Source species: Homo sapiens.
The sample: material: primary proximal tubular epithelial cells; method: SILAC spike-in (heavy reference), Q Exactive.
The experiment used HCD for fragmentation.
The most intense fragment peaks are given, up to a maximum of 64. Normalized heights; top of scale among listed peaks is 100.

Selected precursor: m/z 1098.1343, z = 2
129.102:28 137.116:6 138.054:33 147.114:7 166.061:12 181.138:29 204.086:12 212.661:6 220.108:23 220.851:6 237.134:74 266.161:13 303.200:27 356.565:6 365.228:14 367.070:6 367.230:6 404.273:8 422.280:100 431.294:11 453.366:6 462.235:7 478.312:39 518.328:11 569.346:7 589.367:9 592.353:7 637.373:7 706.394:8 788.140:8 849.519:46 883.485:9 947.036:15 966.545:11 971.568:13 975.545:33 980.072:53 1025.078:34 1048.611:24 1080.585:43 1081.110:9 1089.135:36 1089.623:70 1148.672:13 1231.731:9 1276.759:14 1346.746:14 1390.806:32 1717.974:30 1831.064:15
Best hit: VHKINNVNKALDFIASKGVK
Match confidence: confident, 99%
Molecular formula: C99H167N29O27
Calculated monoisotopic mass: 2194.2586 Da
Organism: Homo sapiens
Observed mass: 2194.254 Da
Order not shown by the fragments: A10-L11, F13-I14
Peaks accounted for:
y1 +K 147.114
y3 +GV 303.200
y4 +K 431.294
y5 +S 518.328
y6 +A 589.367
y8 +FI 849.519
y11 +ALD 1148.672
y12 +K 1276.759
y13 +N 1390.806
y16 +NNV 1717.974
y17 +I 1831.064
y18++ +K 980.072
y19++ +H 1048.611
b2 +VH 237.134
b3 +K 365.228
b4 +I 478.312
b5 +N 592.353
b6 +N 706.394
b11 1231.731
b12 +D 1346.746
b17++ 947.036
b18++ +G 975.545
b19++ +V 1025.078
y1-H2O 129.102
y18-NH3++ 971.568
b18-H2O++ 966.545
parent-H2O++ 1089.135
parent-NH3++ 1089.623
internal HK 266.161